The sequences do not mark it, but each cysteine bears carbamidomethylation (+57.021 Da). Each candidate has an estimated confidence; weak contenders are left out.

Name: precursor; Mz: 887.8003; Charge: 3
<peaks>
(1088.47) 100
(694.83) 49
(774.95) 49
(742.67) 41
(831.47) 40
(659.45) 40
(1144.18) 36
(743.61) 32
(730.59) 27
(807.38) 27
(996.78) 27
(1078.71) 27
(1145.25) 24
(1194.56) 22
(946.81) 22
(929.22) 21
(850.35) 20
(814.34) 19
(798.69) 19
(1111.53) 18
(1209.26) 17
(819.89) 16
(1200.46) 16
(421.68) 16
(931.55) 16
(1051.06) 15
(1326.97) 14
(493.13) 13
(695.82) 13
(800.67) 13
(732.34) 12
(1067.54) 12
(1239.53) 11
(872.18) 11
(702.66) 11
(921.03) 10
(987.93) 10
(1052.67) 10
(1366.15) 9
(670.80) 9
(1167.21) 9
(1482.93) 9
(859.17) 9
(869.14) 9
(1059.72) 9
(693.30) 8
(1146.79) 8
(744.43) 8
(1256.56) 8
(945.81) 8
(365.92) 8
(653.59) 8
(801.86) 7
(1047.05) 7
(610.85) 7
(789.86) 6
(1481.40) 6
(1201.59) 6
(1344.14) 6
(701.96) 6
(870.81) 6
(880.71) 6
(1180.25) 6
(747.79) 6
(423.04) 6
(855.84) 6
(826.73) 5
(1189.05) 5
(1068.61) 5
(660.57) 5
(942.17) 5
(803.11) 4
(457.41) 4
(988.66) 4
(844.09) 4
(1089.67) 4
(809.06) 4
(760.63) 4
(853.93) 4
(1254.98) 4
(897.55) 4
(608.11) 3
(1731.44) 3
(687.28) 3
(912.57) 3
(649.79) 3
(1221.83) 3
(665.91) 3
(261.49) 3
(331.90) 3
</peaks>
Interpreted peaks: 693.30 y6, 610.85 y10^2, 694.83 y12^2, 730.59 y13^2, 931.55 y17^2, 987.93 y18^2, 1052.67 y19^2, 1088.47 y20^2, 1144.18 y21^2, 687.28 b6, 800.67 b7, 872.18 y16-H2O^2, 659.45 y11^2 or y18^3, 801.86 b7 13C
Best hit: MEILAELTSTIAAPREELSQYAPK - firm, 99%
Calculated monoisotopic mass: 2660.3731 Da
Share of listed intensity explained: 28%
Bonds covered: 9 of 23
Protein match: Polyribonucleotide nucleotidyltransferase (pnp, A0A2T5IRH4)
Organism: Trichococcus patagoniensis
Order not shown by the fragments: M1-I3, T8-I11, A13-P14, R15-L18, S19-K24

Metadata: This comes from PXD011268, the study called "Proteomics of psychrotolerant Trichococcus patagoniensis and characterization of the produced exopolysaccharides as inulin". Source organism: Trichococcus patagoniensis. Sample conditions: strain: DSM 18806T; material: cells; treatment: growth at 30 °C; extract: French press lysate, in-gel tryptic digest; fraction: gel slice a. Proteins were subjected to digestion with trypsin. The fragmentation method was CID, and the measurements were made on LTQ Orbitrap. Expect fragment mass errors of up to 0.5 m/z.